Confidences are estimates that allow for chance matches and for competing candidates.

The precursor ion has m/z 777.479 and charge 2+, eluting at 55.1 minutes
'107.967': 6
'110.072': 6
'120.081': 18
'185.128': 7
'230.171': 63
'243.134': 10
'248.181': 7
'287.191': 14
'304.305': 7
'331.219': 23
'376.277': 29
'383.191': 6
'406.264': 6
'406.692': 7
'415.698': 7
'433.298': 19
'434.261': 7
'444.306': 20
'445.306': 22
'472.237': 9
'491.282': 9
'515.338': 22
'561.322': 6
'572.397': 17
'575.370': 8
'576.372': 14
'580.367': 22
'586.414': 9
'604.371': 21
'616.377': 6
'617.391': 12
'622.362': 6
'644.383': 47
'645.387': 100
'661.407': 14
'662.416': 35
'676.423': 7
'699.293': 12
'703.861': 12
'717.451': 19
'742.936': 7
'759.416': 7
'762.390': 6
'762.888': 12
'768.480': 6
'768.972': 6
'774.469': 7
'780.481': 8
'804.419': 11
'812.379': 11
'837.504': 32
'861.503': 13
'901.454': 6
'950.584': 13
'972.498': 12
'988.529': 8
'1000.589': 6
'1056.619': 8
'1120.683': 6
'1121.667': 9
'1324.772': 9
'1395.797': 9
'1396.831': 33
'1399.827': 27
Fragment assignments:
ion	m/z
y(1)	376.277
y(2)	433.298
y(3)	580.367
y(5)	780.481
y(6)	837.504
y(7)	950.584
y(9)	1120.683
b(1)	287.191
b(2)	434.261
b(3)	491.282
b(4)	604.371
b(5)	717.451
b(6)	774.469
b(7)	861.503
b(9)	1121.667
y(4)-17	676.423
a(2)	406.264
a(4)	576.372
parent-18^2	768.480
parent-17^2	768.972
imm F	120.081
whole tag	230.171
Proposed peptide: (tmt)-GFGLLGSIFGK(tmt) (prob. 99%)
Modifications: a TMT 6/10/11-plex tag on the N-terminus and a TMT 6/10/11-plex tag on K11
Formula: C69[13C]8H122N14[15N]2O17
Monoisotopic mass: 1552.9383 Da
Backbone bonds with an ion: 10 of 10
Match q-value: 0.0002
Protein: Vitamin K epoxide reductase complex subunit 1-like protein 1 (Vkorc1l1, Q6TEK3)
Order taken from the database: none

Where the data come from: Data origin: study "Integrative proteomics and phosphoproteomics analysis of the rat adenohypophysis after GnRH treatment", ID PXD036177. This sample is of Rattus norvegicus origin. Experimental condition: material: adenohypophysis; multiplexed conditions: negative control and GnRH (gonadorelin) treated. Protein digestion was performed with trypsin. The instrument in this experiment was Q Exactive HF; ions were fragmented by HCD.